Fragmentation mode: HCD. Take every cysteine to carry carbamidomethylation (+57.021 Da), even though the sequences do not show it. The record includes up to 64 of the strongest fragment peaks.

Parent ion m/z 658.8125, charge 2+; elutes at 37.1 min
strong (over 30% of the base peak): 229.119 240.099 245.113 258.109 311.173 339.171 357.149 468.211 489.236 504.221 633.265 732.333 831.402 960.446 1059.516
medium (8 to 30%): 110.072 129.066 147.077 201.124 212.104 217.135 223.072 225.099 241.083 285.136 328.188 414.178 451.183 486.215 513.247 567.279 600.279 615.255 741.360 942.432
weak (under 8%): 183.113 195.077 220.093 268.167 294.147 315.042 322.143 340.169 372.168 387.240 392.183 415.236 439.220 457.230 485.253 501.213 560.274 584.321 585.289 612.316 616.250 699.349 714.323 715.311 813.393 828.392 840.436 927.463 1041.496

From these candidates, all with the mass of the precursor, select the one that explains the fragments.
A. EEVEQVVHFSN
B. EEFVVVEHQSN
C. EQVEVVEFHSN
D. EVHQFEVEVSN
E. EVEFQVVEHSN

Result: C, EQVEVVEFHSN.

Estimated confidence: 0.99
Peak assignments: b2-H2O = 240.099, y6 = 732.333, b3-H2O = 339.171, b2 = 258.109, y3 = 357.149, internal VE = 229.119, y8 = 960.446, y5 = 633.265, y7 = 831.402, b4-H2O = 468.211, y9 = 1059.516, y4 = 504.221, internal FH = 285.136, y8-H2O = 942.432, y5-H2O = 615.255, b2-NH3 = 241.083, imm. H = 110.072, internal VEV = 328.188, b5-H2O = 567.279, internal EFH = 414.178, internal VEFH = 513.247, internal VE-CO = 201.124, internal HS = 225.099, b7 = 813.393, y6-H2O = 714.323, b5 = 585.289, y6-NH3 = 715.311, internal EFHS = 501.213, y9-H2O = 1041.496, internal FHS = 372.168, y2 = 220.093, internal EVVE = 457.230